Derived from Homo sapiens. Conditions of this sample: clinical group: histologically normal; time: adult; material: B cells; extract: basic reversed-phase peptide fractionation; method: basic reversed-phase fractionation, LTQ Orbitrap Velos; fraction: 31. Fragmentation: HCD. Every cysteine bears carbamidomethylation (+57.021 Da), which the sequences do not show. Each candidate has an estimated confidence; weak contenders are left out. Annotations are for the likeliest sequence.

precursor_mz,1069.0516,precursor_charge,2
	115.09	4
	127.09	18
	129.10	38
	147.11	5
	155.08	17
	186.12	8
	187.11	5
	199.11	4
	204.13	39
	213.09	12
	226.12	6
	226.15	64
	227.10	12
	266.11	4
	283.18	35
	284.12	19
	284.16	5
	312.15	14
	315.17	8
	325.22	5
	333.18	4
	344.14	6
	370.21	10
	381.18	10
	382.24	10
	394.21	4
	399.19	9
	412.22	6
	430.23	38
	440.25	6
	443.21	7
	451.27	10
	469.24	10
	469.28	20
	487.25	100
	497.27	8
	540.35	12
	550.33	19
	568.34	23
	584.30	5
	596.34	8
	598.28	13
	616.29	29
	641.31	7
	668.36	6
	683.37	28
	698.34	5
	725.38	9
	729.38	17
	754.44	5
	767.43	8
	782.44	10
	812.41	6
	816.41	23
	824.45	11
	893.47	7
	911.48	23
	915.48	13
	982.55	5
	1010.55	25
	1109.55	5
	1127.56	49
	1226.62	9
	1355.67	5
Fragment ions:
y1 +K: 147.11
y2 +G: 204.13
y3 +E: 333.18
y4 +P: 430.23
y5 +G: 487.25
y6 +E: 616.29
y7 +L: 729.38
y8 +S: 816.41
y9 +V: 915.48
y11 +PD: 1127.56
y12 +V: 1226.62
y13 +E: 1355.67
b2 +VS: 187.11
b5 +GPK: 469.28
b6 +V: 568.34
b7 +D: 683.37
b8 +V: 782.44
b9 +E: 911.48
b10 +V: 1010.55
y1-H2O: 129.10
y2-H2O: 186.12
y3-H2O: 315.17
y4-H2O: 412.22
y5-H2O: 469.24
y6-H2O: 598.28
y11-H2O: 1109.55
b3-H2O: 226.12
b5-H2O: 451.27
b6-H2O: 550.33
b9-H2O: 893.47
a6: 540.35
a8: 754.44
a10: 982.55
internal GP-CO: 127.09
internal GP: 155.08
internal PE-CO: 199.11
internal PD: 213.09
internal PK: 226.15
internal PE: 227.10
internal EGP-H2O: 266.11
internal GPK: 283.18
internal EGP: 284.12
internal VPD: 312.15
internal PKV: 325.22
internal DVE: 344.14
internal SGPK: 370.21
internal GPKV: 382.24
internal PDVS: 399.19
internal PKVD: 440.25
internal VDVE: 443.21
internal PDVSLE: 641.31
internal PKVDVE: 668.36
Possible sequences: {"VSGPKVDVEVPDVSLEGPEGK": "very high"}
Modified residues: none | Share of listed intensity explained: 91% | From protein: Neuroblast differentiation-associated protein AHNAK (AHNAK, Q09666) | Residues whose order the peaks leave open: V1-S2, G3-K5, P11-D12